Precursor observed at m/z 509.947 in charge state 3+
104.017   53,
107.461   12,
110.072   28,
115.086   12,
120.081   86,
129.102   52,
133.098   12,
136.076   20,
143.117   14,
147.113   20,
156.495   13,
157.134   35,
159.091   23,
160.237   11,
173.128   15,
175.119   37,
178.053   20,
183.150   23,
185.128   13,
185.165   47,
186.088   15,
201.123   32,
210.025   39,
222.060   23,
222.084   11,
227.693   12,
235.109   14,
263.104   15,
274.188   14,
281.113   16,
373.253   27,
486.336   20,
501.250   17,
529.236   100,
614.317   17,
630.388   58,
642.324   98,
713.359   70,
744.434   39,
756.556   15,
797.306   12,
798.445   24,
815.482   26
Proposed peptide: RGEGELAANGSLVVR
Confidence: 99%
Also possible: n/a
PTMs: none
Molecular formula: C63H110N22O22
Theoretical neutral mass: 1526.8165 Da
Explained intensity: 49%
Bonds covered: 9 of 14
Residues the ladder does not order: R1-E5, G10-S11
Ions assigned:
104.017   53 n/a,
107.461   12 n/a,
110.072   28 n/a,
115.086   12 n/a,
120.081   86 n/a,
129.102   52 n/a,
133.098   12 n/a,
136.076   20 n/a,
143.117   14 n/a,
147.113   20 n/a,
156.495   13 n/a,
157.134   35 internal-LA-CO,
159.091   23 n/a,
160.237   11 n/a,
173.128   15 internal-SL-CO,
175.119   37 y1+,
178.053   20 n/a,
183.150   23 n/a,
185.128   13 internal-LA,
185.165   47 n/a,
186.088   15 internal-AN,
201.123   32 internal-SL,
210.025   39 n/a,
222.060   23 n/a,
222.084   11 n/a,
227.693   12 n/a,
235.109   14 n/a,
263.104   15 n/a,
274.188   14 y2+,
281.113   16 n/a,
373.253   27 y3+,
486.336   20 y4+,
501.250   17 n/a,
529.236   100 b5+,
614.317   17 n/a,
630.388   58 y6+,
642.324   98 b6+,
713.359   70 b7+,
744.434   39 y7+,
756.556   15 n/a,
797.306   12 n/a,
798.445   24 y8-NH3+,
815.482   26 y8+

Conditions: The peptides result from digestion with trypsin. Spectra from Orbitrap Fusion. The software merged each recognised isotope cluster into one peak at charge 1.